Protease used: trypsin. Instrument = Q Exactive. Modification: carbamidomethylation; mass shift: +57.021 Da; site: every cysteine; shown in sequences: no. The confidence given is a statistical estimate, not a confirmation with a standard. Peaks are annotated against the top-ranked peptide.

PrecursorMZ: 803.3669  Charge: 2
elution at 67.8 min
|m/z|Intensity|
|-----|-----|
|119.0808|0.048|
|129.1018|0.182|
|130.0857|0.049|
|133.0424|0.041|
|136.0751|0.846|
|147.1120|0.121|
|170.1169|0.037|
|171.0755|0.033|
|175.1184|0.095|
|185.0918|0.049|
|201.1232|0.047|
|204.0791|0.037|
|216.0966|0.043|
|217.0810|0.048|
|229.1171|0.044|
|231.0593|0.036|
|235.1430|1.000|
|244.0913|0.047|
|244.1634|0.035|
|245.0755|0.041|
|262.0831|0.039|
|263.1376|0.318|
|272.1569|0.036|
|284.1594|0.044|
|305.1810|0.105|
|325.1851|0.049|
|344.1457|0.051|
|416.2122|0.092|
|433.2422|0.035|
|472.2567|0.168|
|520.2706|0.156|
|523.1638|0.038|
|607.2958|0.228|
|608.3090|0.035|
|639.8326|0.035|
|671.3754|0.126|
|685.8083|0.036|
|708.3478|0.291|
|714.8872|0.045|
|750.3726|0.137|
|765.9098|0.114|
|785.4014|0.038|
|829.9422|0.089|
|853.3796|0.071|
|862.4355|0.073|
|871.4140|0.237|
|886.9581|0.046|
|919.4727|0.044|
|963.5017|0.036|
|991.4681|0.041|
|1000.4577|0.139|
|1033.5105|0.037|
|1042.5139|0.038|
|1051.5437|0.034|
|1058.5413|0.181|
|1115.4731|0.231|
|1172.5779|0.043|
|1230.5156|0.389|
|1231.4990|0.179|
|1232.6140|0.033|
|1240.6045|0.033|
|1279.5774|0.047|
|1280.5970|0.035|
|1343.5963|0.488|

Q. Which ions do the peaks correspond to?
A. 129.1018 y1-H2O, 130.0857 y1-NH3, 136.0751 immonium Y, 147.1120 y1, 201.1232 int. LD-CO, 216.0966 int. SQ, 217.0810 int. DE-CO, 229.1171 int. LD, 231.0593 int. DD, 235.1430 a2, 245.0755 int. DE, 263.1376 b2, 305.1810 y3, 344.1457 int. LDD, 416.2122 y4-NH3, 433.2422 y4, 520.2706 y5, 523.1638 int. DDEY, 607.2958 y6, 708.3478 y7, 871.4140 y8, 1000.4577 y9, 1115.4731 y10, 1230.5156 y11, 1343.5963 y12

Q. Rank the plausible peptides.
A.
1. YVLDDEYTSSQGTK [99%]